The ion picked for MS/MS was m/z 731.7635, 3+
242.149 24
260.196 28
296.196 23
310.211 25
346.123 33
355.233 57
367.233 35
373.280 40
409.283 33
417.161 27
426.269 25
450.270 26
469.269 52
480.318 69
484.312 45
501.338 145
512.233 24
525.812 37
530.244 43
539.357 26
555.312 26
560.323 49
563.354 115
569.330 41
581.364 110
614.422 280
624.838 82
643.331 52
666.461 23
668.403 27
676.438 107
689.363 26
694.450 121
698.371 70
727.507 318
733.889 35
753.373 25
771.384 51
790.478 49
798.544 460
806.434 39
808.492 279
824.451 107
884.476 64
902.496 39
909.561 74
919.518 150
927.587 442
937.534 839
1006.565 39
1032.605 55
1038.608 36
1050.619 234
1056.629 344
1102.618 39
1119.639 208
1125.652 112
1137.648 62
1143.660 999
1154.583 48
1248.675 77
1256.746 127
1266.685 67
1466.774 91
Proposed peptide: LPVVATLNELSEEALIQILK - 0.98
Modified residues: none
Calculated mass: 2192.2668 Da
Mass error: +0.9 ppm
Explained intensity: 84%
Backbone bonds with an ion: 16 of 19
Neutral mass: 2192.269 Da
Order taken from the database: L1-V3, L19-K20
Ions assigned: 260.196 [y2], 373.280 [y3], 501.338 [y4], 614.422 [y5], 727.507 [y6], 798.544 [y7], 927.587 [y8], 1056.629 [y9], 1143.660 [y10], 1256.746 [y11], 310.211 [b3], 409.283 [b4], 480.318 [b5], 581.364 [b6], 694.450 [b7], 808.492 [b8], 937.534 [b9], 1050.619 [b10], 1137.648 [b11], 1266.685 [b12], 1466.774 [b14], 484.312 [y4-NH3], 1125.652 [y10-H2O], 563.354 [b6-H2O], 676.438 [b7-H2O], 790.478 [b8-H2O], 919.518 [b9-H2O], 1032.605 [b10-H2O], 1119.639 [b11-H2O], 1248.675 [b12-H2O], 242.149 [int. IQ], 296.196 [int. PVV], 346.123 [int. SEE], 355.233 [int. LIQ], 367.233 [int. PVVA], 417.161 [int. SEEA], 426.269 [int. ALIQ]

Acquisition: Protein cleavage by trypsin. Spectrometer: Q Exactive.